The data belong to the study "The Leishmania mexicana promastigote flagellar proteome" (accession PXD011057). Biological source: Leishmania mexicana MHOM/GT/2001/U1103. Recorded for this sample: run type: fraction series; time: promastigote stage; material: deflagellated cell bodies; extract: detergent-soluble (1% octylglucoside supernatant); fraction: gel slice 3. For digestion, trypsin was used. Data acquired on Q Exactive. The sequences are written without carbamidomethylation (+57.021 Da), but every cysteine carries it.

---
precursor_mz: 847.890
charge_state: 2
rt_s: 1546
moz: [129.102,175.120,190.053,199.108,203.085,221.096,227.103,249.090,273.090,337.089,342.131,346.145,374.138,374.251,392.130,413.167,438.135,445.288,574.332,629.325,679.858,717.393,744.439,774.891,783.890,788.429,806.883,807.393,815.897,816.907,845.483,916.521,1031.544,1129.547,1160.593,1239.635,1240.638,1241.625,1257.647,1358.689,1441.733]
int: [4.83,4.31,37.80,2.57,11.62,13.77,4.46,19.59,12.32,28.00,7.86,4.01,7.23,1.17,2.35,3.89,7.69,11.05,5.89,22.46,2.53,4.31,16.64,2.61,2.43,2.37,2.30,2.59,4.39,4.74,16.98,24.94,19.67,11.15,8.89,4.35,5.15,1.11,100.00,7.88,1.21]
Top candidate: [Acetyl]-M[Oxidation]M[Oxidation]TPEDATGLEAARK [high, 99%]
PTMs: acetylation on the N-terminus, oxidation on M1 and oxidation on M2
Formula: C68H115N19O27S2
Measured neutral mass: 1693.765 Da
Annotation:
| m/z | ion |
|---|---|
| 129.10 | y1-H2O |
| 190.05 | b1 |
| 199.11 | internal TP |
| 221.10 | internal M[Oxidation]T-CO |
| 227.10 | internal PE |
| 249.09 | internal M[Oxidation]T |
| 273.09 | b2-CH4SO |
| 337.09 | b2 |
| 342.13 | internal PED |
| 346.15 | internal M[Oxidation]TP |
| 374.14 | b3-CH4SO |
| 374.25 | y3 |
| 413.17 | internal PEDA |
| 438.14 | b3 |
| 445.29 | y4 |
| 574.33 | y5 |
| 629.33 | y12²⁺ |
| 679.86 | y13²⁺ |
| 744.44 | y7 |
| 845.48 | y8 |
| 916.52 | y9 |
| 1031.54 | y10 |
| 1160.59 | y11 |
| 1239.64 | y12-H2O |
| 1240.64 | y12-H2O iso1 |
| 1257.65 | y12 |
| 1358.69 | y13 |
| 1441.73 | y14-CH4SO |